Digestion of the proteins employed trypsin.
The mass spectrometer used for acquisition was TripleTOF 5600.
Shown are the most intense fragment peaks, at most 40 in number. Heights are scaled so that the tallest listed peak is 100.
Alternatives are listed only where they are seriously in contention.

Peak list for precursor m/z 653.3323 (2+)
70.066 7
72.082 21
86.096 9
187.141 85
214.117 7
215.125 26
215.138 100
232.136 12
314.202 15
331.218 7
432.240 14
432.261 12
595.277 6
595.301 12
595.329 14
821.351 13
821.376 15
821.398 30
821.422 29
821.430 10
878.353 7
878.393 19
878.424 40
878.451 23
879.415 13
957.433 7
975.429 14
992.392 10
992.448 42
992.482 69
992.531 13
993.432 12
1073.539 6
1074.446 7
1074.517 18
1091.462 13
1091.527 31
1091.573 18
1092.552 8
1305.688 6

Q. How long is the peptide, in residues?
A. Residue count: 12.

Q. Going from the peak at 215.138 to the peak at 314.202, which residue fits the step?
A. Between the peaks lies a gap of 99.064, matching valine (V), for which the residue mass is 99.068.

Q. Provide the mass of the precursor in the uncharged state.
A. Take the m/z, subtract 1.00728, multiply what remains by 2, and you get 1304.650 Da.

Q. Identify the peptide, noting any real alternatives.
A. TLVNGPEYTVGR (firm, 99%)

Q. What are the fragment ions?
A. 215.138 b2; 187.141 a2; 992.482 y9; 878.424 y8; 1091.527 y10; 821.422 y7; 72.082 Imm-V; 1074.517 b10; 314.202 b3; 975.429 y9-NH3; 595.329 y5; 879.415 y8 13C; 432.261 y4; 232.136 y2; 86.096 Imm-L/I; 957.433 b9-H2O; 70.066 Imm-P; 214.117 int. VN; 331.218 y3; 1073.539 y10-H2O; 1305.688 precursor